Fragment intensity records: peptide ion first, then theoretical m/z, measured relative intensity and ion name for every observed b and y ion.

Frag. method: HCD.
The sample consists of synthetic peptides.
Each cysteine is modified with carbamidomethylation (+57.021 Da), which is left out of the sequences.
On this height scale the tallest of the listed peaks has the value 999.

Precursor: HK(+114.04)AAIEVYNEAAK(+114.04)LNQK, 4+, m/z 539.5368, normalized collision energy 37
147.11(250) y(1); 226.12(70) b(3)^2; 261.64(160) b(4)^2; 275.17(200) y(2); 296.18(60) y(7)^3;
318.18(130) b(5)^2; 372.72(70) y(5)^2; 380.20(460) b(2); 382.71(120) b(6)^2; 389.21(879) y(3);
408.24(130) y(6)^2; 432.24(110) b(7)^2; 443.76(60) y(7)^2; 451.24(240) b(3); 502.30(999) y(4);
508.28(100) y(8)^2; 513.77(70) b(8)^2; 522.28(909) b(4); 565.30(90) y(9)^2; 570.79(50) b(9)^2;
635.36(549) b(5); 646.83(80) y(10)^2; 744.44(609) y(5); 764.40(749) b(6); 815.47(829) y(6);
863.47(370) b(7); 886.51(709) y(7); 1015.55(310) y(8); 1026.54(90) b(8); 1129.60(250) y(9);
1140.58(60) b(9); 1292.66(70) y(10)

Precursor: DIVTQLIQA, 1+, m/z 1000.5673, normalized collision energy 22
328.19(30) b(3); 429.23(20) b(4); 444.28(30) y(4); 557.29(120) b(5); 572.34(50) y(5);
670.38(689) b(6); 673.39(100) y(6); 772.46(30) y(7); 783.46(999) b(7); 911.52(300) b(8)

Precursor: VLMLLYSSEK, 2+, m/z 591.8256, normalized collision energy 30
147.11(60) y(1); 213.16(589) b(2); 276.16(20) y(2); 344.20(170) b(3); 363.19(70) y(3);
363.69(20) y(6)^2; 450.22(140) y(4); 457.28(50) b(4); 485.75(30) y(8)^2; 613.28(380) y(5);
726.37(500) y(6); 839.45(529) y(7); 970.49(999) y(8); 1083.58(170) y(9)